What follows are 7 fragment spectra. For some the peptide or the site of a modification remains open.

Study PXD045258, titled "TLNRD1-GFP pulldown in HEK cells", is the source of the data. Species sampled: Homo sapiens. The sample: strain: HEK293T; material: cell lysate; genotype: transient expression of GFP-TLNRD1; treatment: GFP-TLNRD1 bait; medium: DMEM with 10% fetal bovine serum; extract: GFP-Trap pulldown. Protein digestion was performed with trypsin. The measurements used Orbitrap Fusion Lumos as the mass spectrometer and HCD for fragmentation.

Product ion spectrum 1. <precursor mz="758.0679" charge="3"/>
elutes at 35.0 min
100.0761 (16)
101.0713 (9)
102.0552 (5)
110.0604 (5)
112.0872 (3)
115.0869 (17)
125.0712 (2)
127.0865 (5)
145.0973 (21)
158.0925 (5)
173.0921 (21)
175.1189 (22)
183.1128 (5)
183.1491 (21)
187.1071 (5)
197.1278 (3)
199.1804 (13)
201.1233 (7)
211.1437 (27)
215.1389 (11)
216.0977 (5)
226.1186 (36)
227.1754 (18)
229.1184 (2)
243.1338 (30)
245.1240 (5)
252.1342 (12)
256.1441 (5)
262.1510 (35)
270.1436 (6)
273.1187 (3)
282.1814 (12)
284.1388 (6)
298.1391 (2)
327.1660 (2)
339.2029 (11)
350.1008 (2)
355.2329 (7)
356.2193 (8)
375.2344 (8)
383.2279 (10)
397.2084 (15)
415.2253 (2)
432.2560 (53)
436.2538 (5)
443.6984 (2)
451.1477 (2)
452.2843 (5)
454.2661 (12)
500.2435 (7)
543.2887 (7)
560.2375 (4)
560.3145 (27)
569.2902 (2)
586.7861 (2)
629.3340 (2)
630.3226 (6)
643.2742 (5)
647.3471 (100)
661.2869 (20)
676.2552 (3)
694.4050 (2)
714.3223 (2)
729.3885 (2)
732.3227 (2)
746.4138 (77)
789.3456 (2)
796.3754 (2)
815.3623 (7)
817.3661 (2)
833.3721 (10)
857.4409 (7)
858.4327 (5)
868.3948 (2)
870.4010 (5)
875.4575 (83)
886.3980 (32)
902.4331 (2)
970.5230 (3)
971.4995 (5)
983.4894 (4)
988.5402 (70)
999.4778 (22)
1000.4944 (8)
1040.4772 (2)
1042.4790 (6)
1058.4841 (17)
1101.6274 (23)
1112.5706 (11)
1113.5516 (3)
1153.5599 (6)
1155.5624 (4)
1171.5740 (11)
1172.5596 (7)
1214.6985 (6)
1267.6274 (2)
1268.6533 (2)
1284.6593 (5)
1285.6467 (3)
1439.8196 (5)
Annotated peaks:
- y1, 175.1189
- y2, 262.1510
- y3, 375.2344
- y4, 432.2560
- y5, 560.3145
- y6, 647.3471
- y7, 746.4138
- y8, 875.4575
- y9, 988.5402
- y10, 1101.6274
- y11, 1214.6985
- y13, 1439.8196
- b2, 173.0921
- b3, 270.1436
- b4, 383.2279
- b5, 454.2661
- b6, 569.2902
- b7, 732.3227
- b8, 833.3721
- b10, 1058.4841
- b11, 1171.5740
- b12, 1284.6593
- y1-NH3, 158.0925
- y2-NH3, 245.1240
- y4-NH3, 415.2253
- y5-NH3, 543.2887
- y6-H2O, 629.3340
- y6-NH3, 630.3226
- y7-NH3, 729.3885
- y8-H2O, 857.4409
- y8-NH3, 858.4327
- y9-H2O, 970.5230
- b3-H2O, 252.1342
- b5-H2O, 436.2538
- b8-H2O, 815.3623
- b10-H2O, 1040.4772
- b11-H2O, 1153.5599
- b12-NH3, 1267.6274
- a2, 145.0973
- a4, 355.2329
- int LS-H2O, 183.1128
- int PL-CO, 183.1491
- int VS, 187.1071
- int LL-CO, 199.1804
- int LS, 201.1233
- int PL, 211.1437
- int LE-CO, 215.1389
- int SQ, 216.0977
- int PQ, 226.1186
- int LL, 227.1754
- int EV, 229.1184
- int LE, 243.1338
- int SQG, 273.1187
- int PLA, 282.1814
- int TPQ, 327.1660
- int PQL, 339.2029
- int ADM[Dioxidation], 350.1008
- int LLE, 356.2193
- int PLAD, 397.2084
- int ADM[Dioxidation]T, 451.1477
- int PQLL, 452.2843
- int PLADM[Dioxidation], 560.2375
- int PLADM[Dioxidation]T, 661.2869
- immonium Q, 101.0713
- immonium E, 102.0552
- immonium R-NH3, 112.0872
Proposed peptide: ATPLADM[Dioxidation]TPQLLLEVSQGLSR (0.90)
PTMs: dioxidation on M7
Monoisotopic mass: 2271.1780 Da
Backbone bonds with an ion: 18 of 20
Organism: Homo sapiens
Precursor neutral mass: 2271.182 Da

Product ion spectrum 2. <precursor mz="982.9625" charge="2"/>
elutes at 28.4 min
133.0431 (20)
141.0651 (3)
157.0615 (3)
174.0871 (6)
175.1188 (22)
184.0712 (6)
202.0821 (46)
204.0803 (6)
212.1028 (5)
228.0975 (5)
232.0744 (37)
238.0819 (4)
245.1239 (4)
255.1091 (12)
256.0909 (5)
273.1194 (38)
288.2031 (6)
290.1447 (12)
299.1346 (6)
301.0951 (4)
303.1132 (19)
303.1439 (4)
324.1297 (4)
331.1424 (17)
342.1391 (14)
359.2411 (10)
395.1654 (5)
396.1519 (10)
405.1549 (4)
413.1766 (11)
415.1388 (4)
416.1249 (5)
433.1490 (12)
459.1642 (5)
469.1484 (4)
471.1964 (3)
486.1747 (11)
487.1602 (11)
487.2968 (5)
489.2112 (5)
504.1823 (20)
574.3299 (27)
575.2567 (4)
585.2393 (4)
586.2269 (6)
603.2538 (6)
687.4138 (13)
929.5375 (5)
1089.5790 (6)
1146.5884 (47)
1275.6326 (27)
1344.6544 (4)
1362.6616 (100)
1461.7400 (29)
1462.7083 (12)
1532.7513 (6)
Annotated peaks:
- y1, 175.1188
- y2, 288.2031
- y3, 359.2411
- y4, 487.2968
- y5, 574.3299
- y6, 687.4138
- y8, 929.5375
- y9, 1089.5790
- y10, 1146.5884
- y11, 1275.6326
- y12, 1362.6616
- y13, 1461.7400
- y14, 1532.7513
- b2, 202.0821
- b3, 273.1194
- b4, 433.1490
- b5, 504.1823
- b6, 603.2538
- y12-H2O, 1344.6544
- b2-H2O, 184.0712
- b3-H2O, 255.1091
- b3-NH3, 256.0909
- b4-H2O, 415.1388
- b4-NH3, 416.1249
- b5-H2O, 486.1747
- b5-NH3, 487.1602
- b6-H2O, 585.2393
- b6-NH3, 586.2269
- a2, 174.0871
- a3, 245.1239
- a4, 405.1549
- a6, 575.2567
- int AC[Carbamidomethyl]-CO, 204.0803
- int AC[Carbamidomethyl], 232.0744
- int AC[Carbamidomethyl]A, 303.1132
- int C[Carbamidomethyl]AV, 331.1424
- immonium C(cam), 133.0431
Proposed peptide: NSAC[Carbamidomethyl]AVSEGC[Carbamidomethyl]T[Formyl]LLSQALR (0.90)
PTMs: carbamidomethylation on C4, carbamidomethylation on C10 and formylation on T11
Monoisotopic mass: 1963.9092 Da
Backbone bonds with an ion: 15 of 17
Organism: Homo sapiens
Precursor neutral mass: 1963.910 Da

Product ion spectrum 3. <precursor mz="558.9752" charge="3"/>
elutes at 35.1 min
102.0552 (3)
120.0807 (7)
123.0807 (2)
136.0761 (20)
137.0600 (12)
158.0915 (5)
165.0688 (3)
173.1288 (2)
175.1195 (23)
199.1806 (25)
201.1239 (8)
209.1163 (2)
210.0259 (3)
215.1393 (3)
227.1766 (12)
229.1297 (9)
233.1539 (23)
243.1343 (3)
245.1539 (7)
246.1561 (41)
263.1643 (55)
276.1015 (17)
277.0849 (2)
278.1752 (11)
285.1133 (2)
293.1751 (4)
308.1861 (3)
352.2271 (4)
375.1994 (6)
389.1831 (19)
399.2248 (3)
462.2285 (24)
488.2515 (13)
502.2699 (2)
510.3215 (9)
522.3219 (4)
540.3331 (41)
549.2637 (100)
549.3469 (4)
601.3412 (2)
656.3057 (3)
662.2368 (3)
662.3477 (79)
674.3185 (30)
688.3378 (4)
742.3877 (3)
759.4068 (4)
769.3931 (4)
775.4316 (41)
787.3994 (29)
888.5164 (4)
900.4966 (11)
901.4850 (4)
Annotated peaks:
- y1, 175.1195
- y2, 246.1561
- y3, 375.1994
- y4, 462.2285
- y5, 549.2637
- y6, 662.3477
- y7, 775.4316
- y8, 888.5164
- b2, 276.1015
- b3, 389.1831
- b4, 488.2515
- b6, 674.3185
- b7, 787.3994
- y1-NH3, 158.0915
- y2-NH3, 229.1297
- b6-H2O, 656.3057
- b7-H2O, 769.3931
- a7, 759.4068
- int LS-CO, 173.1288
- int LL-CO, 199.1806
- int LS, 201.1239
- int LL, 227.1766
- int LVAD, 399.2248
- immonium E, 102.0552
Proposed peptide: M[Oxidation]QLVADLLLLSSEAR (0.99)
PTMs: oxidation on M1
Monoisotopic mass: 1673.9022 Da
Backbone bonds with an ion: 12 of 14
Organism: Homo sapiens
Precursor neutral mass: 1673.904 Da

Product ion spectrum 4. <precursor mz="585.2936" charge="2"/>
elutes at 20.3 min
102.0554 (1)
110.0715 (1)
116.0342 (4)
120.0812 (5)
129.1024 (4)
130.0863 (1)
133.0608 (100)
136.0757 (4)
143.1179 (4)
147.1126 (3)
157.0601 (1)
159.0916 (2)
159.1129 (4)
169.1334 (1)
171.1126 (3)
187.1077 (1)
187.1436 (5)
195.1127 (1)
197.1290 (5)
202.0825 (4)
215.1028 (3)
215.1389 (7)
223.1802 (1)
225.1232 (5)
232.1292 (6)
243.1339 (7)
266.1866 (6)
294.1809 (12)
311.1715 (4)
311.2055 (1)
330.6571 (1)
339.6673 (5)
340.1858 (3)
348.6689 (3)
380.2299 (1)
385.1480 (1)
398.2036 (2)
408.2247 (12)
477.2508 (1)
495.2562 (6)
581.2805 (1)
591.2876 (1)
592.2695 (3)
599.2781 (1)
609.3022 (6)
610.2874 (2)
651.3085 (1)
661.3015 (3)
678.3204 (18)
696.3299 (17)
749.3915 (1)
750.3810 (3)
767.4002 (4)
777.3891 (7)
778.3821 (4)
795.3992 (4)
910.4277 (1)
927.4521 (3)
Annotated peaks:
- y1, 133.0608
- y2, 232.1292
- y9, 927.4521
- b2, 243.1339
- b3, 340.1858
- y1-NH3, 116.0342
- y2-NH3, 215.1028
- y9-NH3, 910.4277
- b2-H2O, 225.1232
- a1, 102.0554
- a2, 215.1389
- int SV-CO, 159.1129
- int PV-CO, 169.1334
- int SV, 187.1077
- int PP, 195.1127
- int PV, 197.1290
- int NS, 202.0825
- int PPV, 294.1809
- int PVN, 311.1715
- int PVNS, 398.2036
- int PPVN, 408.2247
- int PPVNS, 495.2562
- int PVNSNS, 599.2781
- int PPVNSN, 609.3022
Proposed peptide: [Formyl]-TLPPVNSNSVN (0.35)
Precursor neutral mass: 1168.573 Da

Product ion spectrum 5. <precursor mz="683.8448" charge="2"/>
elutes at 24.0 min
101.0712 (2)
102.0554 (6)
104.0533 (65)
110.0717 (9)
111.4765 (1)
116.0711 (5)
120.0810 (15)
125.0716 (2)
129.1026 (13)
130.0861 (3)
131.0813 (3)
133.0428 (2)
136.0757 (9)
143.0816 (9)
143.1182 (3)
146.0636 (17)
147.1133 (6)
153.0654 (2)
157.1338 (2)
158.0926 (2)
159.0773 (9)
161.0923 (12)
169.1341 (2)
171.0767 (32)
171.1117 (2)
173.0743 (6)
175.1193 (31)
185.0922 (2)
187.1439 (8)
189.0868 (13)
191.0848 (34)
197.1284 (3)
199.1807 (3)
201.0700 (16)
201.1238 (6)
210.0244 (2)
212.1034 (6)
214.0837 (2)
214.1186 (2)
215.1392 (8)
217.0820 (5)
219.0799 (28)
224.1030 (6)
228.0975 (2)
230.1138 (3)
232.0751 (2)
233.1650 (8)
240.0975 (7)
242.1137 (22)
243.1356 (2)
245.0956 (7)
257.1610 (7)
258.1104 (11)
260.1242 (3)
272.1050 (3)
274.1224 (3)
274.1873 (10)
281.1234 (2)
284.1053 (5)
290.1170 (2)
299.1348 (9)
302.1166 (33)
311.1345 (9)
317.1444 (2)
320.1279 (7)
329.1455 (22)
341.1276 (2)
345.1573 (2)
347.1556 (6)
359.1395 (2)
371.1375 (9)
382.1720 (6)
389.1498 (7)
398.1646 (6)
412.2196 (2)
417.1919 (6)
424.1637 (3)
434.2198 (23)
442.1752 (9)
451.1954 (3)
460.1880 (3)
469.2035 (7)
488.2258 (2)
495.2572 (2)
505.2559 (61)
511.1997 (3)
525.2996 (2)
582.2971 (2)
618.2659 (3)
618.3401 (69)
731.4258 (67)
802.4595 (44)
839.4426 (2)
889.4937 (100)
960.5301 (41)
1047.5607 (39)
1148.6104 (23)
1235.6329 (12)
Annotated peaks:
- y1, 175.1193
- y2, 274.1873
- y3, 434.2198
- y4, 505.2559
- y5, 618.3401
- y6, 731.4258
- y7, 802.4595
- y8, 889.4937
- y9, 960.5301
- y10, 1047.5607
- y11, 1148.6104
- y12, 1235.6329
- b2, 219.0799
- b3, 320.1279
- y1-NH3, 158.0926
- y2-NH3, 257.1610
- y3-NH3, 417.1919
- y4-NH3, 488.2258
- b2-H2O, 201.0700
- b3-H2O, 302.1166
- b4-H2O, 389.1498
- b5-H2O, 460.1880
- a2, 191.0848
- int SA-CO, 131.0813
- int SA, 159.0773
- int ST-CO, 161.0923
- int ST-H2O, 171.0767
- int ST, 189.0868
- int ASA-H2O, 212.1034
- int ASA, 230.1138
- int AC[Carbamidomethyl], 232.0751
- int TSA-H2O, 242.1137
- int TSA, 260.1242
- int SASA, 317.1444
- int LAC[Carbamidomethyl], 345.1573
- int STSA, 347.1556
- immonium M, 104.0533
- immonium C(cam), 133.0428
Proposed peptide: MSTSASALLAC[Carbamidomethyl]VR (0.99)
PTMs: carbamidomethylation on C11
Monoisotopic mass: 1365.6745 Da
Backbone bonds with an ion: 12 of 12
Organism: Homo sapiens
Precursor neutral mass: 1365.675 Da

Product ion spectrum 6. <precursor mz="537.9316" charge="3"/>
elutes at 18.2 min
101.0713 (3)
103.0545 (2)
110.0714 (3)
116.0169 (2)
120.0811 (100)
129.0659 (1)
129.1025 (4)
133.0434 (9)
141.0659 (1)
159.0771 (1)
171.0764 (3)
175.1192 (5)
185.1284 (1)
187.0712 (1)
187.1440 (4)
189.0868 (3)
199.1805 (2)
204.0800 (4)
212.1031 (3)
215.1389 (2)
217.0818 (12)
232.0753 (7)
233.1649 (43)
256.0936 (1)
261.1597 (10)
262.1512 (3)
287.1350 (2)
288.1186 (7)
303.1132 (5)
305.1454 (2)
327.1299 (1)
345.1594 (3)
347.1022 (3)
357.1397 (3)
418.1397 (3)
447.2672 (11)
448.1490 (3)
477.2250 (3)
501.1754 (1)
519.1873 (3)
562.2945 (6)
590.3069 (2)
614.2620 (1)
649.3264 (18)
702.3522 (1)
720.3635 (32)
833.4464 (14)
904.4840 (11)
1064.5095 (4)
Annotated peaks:
- y1, 175.1192
- y2, 262.1512
- y3, 447.2672
- y4, 562.2945
- y5, 649.3264
- y6, 720.3635
- y7, 833.4464
- y8, 904.4840
- y9, 1064.5095
- b2, 261.1597
- y6-H2O, 702.3522
- a2, 233.1649
- int AS-H2O, 141.0659
- int AS, 159.0771
- int AL, 185.1284
- int DA, 187.0712
- int LT-CO, 187.1440
- int TD-CO, 189.0868
- int AC[Carbamidomethyl]-CO, 204.0800
- int LT, 215.1389
- int TD, 217.0818
- int AC[Carbamidomethyl], 232.0753
- int TDA, 288.1186
- int AC[Carbamidomethyl]A, 303.1132
- int C[Carbamidomethyl]AL, 345.1594
- int DAC[Carbamidomethyl], 347.1022
- int DAC[Carbamidomethyl]A, 418.1397
- int TDAC[Carbamidomethyl], 448.1490
- immonium F, 120.0811
- immonium C(cam), 133.0434
Proposed peptide: FLTDAC[Carbamidomethyl]ALASDK[Carbamidomethyl]SR (0.75)
Precursor neutral mass: 1610.773 Da

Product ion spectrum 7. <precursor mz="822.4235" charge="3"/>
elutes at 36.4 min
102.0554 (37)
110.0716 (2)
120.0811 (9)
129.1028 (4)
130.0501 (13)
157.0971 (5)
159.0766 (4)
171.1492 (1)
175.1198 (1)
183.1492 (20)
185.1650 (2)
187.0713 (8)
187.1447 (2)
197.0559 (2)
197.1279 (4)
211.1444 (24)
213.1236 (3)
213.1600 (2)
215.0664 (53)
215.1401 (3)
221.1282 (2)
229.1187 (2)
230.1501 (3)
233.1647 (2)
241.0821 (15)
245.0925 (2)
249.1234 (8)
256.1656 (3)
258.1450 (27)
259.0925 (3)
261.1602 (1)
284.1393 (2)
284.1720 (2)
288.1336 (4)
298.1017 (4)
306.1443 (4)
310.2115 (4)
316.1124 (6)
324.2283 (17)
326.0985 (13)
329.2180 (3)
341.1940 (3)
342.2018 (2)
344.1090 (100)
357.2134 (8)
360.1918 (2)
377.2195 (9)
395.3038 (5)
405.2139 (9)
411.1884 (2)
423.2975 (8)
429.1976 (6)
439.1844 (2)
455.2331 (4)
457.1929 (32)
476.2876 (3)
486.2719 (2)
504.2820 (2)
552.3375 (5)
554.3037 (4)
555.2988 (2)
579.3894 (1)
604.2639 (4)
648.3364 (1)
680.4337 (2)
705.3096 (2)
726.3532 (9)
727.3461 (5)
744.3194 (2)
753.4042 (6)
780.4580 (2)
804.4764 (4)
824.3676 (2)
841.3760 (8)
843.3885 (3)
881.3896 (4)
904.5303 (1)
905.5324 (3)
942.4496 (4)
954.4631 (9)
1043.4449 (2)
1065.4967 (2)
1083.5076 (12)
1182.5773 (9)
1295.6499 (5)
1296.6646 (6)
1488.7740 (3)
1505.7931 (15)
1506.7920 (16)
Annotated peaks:
- y2, 284.1720
- y3, 341.1940
- y4, 455.2331
- y5, 554.3037
- y7, 726.3532
- y8, 841.3760
- y9, 954.4631
- y10, 1083.5076
- y11, 1182.5773
- y12, 1295.6499
- y12++, 648.3364
- y14, 1505.7931
- y14++, 753.4042
- b2, 215.0664
- b3, 344.1090
- b4, 457.1929
- b5, 604.2639
- b6, 705.3096
- y1-H2O, 129.1028
- y10-H2O, 1065.4967
- y14-NH3, 1488.7740
- b2-H2O, 197.0559
- b3-H2O, 326.0985
- b4-H2O, 439.1844
- b7-H2O, 744.3194
- b8-H2O, 843.3885
- b9-H2O, 942.4496
- a2, 187.0713
- a3, 316.1124
- a4, 429.1976
- int GV, 157.0971
- int TG, 159.0766
- int PI-CO, 183.1492
- int LV-CO, 185.1650
- int VP, 197.1279
- int PI, 211.1444
- int LV, 213.1600
- int FT-CO, 221.1282
- int VE, 229.1187
- int LF-CO, 233.1647
- int EE-H2O, 241.0821
- int FT, 249.1234
- int GVV, 256.1656
- int TGV, 258.1450
- int EE, 259.0925
- int LF, 261.1602
- int FTG-H2O, 288.1336
- int FTG, 306.1443
- int VPI, 310.2115
- int PIL, 324.2283
- int LVE, 342.2018
- int TGVV, 357.2134
- int FTGV, 405.2139
- int VPIL, 423.2975
- int PILVE, 552.3375
- immonium E, 102.0554
- immonium H, 110.0716
- immonium F, 120.0811
- y12 M+1, 1296.6646
- y14 M+1, 1506.7920
Proposed peptide: [Formyl]-GEELFTGVVPILVELDGDVNGHK (0.85)
PTMs: formylation on the N-terminus
Monoisotopic mass: 2464.2486 Da
Backbone bonds with an ion: 16 of 22
Organism: Aequorea victoria
Precursor neutral mass: 2464.249 Da